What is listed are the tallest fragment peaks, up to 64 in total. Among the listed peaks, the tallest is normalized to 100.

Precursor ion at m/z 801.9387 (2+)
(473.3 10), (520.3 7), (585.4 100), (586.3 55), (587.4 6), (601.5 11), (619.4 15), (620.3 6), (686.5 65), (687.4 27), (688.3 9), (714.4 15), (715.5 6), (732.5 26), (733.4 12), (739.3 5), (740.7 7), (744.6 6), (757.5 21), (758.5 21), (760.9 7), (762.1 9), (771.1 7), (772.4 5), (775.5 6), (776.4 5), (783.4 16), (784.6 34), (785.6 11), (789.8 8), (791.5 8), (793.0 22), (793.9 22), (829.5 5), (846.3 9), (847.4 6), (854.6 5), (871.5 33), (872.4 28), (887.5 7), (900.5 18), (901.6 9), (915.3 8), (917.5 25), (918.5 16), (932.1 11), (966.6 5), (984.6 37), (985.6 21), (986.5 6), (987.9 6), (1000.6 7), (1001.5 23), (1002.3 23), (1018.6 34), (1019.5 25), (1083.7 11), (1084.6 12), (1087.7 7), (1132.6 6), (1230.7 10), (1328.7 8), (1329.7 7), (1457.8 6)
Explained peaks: 585.4 y5 | 686.5 y6 | 757.5 y7 | 871.5 y8 | 984.6 y9 | 1083.7 y10 | 1230.7 y11 | 520.3 b5 | 619.4 b6 | 732.5 b7 | 917.5 b9 | 1018.6 b10 | 1328.7 b13 | 854.6 y8-17 | 966.6 y9-18 | 601.5 b6-18 | 714.4 b7-18 | 829.5 b8-17 | 900.5 b9-17 | 1000.6 b10-18 | 1001.5 b10-17 | 1087.7 a11 | 793.0 precursor-18^2 | 620.3 b6 M+1 | 687.4 y6 M+1 | 715.5 b7-18 M+1 | 733.4 b7 M+1 | 901.6 b9-17 M+1 | 918.5 b9 M+1 | 985.6 y9 M+1 | 1019.5 b10 M+1 | 1329.7 b13 M+1
Likeliest peptide: GDSLFVLNATPNVQK
Confidence: high, 99%
Formula: C71H115N19O23; Calculated mass: 1601.8413 Da; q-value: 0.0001

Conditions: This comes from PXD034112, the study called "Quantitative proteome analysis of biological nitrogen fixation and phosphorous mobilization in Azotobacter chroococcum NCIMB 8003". Sample details: organism: Azotobacter chroococcum; strain: NCIMB 8003; material: cells. The digestion used trypsin. Which instrument and fragmentation? Orbitrap Fusion and CID. Low-resolution MS/MS; allow 0.5 m/z on fragment masses.